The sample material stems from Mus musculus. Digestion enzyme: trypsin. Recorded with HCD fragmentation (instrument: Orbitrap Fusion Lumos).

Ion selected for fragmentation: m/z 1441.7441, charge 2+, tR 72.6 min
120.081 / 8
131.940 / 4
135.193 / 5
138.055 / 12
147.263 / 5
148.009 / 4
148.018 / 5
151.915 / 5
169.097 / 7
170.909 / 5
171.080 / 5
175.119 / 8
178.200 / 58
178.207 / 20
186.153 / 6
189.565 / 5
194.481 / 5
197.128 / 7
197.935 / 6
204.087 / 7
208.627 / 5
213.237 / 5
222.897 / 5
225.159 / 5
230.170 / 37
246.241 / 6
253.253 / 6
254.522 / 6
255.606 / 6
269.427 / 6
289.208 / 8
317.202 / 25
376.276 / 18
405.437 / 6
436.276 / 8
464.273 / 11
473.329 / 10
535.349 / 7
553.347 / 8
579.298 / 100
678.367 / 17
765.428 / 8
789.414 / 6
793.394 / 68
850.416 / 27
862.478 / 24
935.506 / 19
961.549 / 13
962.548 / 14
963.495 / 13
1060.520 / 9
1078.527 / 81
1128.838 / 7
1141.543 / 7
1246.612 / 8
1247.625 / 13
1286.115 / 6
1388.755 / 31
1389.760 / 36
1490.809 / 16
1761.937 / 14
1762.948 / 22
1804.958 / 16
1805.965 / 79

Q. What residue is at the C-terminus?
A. R, that is, arginine.

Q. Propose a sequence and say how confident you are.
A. [TMT6plex]-SFDVDGLDPAFTPATGTPVLGGLSYR (0.99)

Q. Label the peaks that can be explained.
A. imm F at 120.081, int. PA at 169.097, y1 at 175.119, int. PV at 197.128, intact tag at 230.170, a1 at 289.208, b1 at 317.202, a2 at 436.276, b2 at 464.273, b3 at 579.298, b4 at 678.367, y7 at 765.428, b5 at 793.394, b6 at 850.416, a7 at 935.506, y9 at 961.549, y9 isotope at 962.548, b7 at 963.495, b8-H2O at 1060.520, b8 at 1078.527, b10 at 1246.612, y14 at 1388.755, y14 isotope at 1389.760, y18 at 1804.958

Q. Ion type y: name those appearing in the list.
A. y1, y7, y9, y14 and y18.

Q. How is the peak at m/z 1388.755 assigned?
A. Assignment for m/z 1388.755: y14, i.e. the last 14 residues (PATGTPVLGGLSYR), charge 1+.

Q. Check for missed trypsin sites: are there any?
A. Missed cleavages: none.